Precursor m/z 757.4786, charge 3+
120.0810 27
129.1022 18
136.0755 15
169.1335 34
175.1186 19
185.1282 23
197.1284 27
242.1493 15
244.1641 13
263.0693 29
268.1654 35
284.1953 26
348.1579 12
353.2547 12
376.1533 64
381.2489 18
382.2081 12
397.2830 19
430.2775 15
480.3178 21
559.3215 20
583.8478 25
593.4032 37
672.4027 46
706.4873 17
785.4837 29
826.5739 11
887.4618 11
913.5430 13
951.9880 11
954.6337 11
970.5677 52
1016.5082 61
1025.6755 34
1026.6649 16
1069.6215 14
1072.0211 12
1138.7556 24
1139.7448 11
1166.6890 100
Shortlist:
  LAVLLTLPVALPVGQLLELAAR: 99%
Modifications: none
Theoretical neutral mass: 2269.4137 Da
Explained intensity: 59%
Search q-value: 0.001
Protein: Metal transporter CNNM3 (Cnnm3, Q32NY4)
Neutral mass: 2269.414 Da
Fragment assignments:
175.1186  y1
430.2775  y4
559.3215  y5
672.4027  y6
785.4837  y7
913.5430  y8
970.5677  y9
1069.6215  y10
1166.6890  y11
583.8478  y11++
185.1282  b2
284.1953  b3
397.2830  b4
593.4032  b6-H2O
706.4873  b7-H2O
169.1335  int. PV-CO
197.1284  int. PV
242.1493  int. QL
268.1654  int. PVA
381.2489  int. LPVA
382.2081  int. PVGQ

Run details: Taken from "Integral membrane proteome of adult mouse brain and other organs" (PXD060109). Sample organism: Mus musculus. The sample: genotype: wild type; material: bladder; extract: integral membrane fraction (carbonate-extracted); time: adult. For digestion, trypsin was used.